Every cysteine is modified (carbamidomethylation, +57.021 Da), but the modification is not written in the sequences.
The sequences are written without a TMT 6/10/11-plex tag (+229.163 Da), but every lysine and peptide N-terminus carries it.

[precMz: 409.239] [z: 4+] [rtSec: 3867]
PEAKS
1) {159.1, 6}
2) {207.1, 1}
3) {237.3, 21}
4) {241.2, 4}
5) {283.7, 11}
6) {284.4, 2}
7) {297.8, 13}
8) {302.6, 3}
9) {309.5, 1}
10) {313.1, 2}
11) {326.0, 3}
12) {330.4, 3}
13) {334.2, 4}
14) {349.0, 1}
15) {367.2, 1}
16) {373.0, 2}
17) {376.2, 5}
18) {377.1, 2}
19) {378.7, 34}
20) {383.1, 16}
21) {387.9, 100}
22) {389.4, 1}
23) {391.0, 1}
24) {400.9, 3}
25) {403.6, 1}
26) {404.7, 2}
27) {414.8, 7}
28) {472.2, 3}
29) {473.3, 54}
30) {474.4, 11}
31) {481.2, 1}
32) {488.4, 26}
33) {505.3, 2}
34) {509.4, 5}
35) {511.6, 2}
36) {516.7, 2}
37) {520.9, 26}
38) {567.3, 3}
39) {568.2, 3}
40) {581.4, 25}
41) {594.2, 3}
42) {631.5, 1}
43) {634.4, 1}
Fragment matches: 376.2 y1 +K, 473.3 y2 +P, 237.3 y2^2, 330.4 y3^2 +W, 472.2 y5^2 +HF, 520.9 y6^2 +P, 241.2 b2^2 +HN, 594.2 b3 +I, 297.8 b3^2, 414.8 b5^2 +PH, 488.4 b6^2 +F, 581.4 b7^2 +W, 387.9 b7^3, 159.1 immonium W, 377.1 y1 isotope, 474.4 y2 isotope
Rank 1: HNIPHFWPK
Match probability: 0.99
Modifications: only the fixed ones
Chemical formula: C74[13C]8H118N18[15N]2O15
Explained intensity: 74%
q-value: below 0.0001
Taxon: Mus musculus
Stretches of unproven order: H1-N2

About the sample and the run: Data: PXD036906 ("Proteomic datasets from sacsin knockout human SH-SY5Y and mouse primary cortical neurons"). Species of origin: Mus musculus. For digestion, trypsin was used. Fragmentation | CID. Fragments were measured at unit resolution, so match them within 0.5 m/z.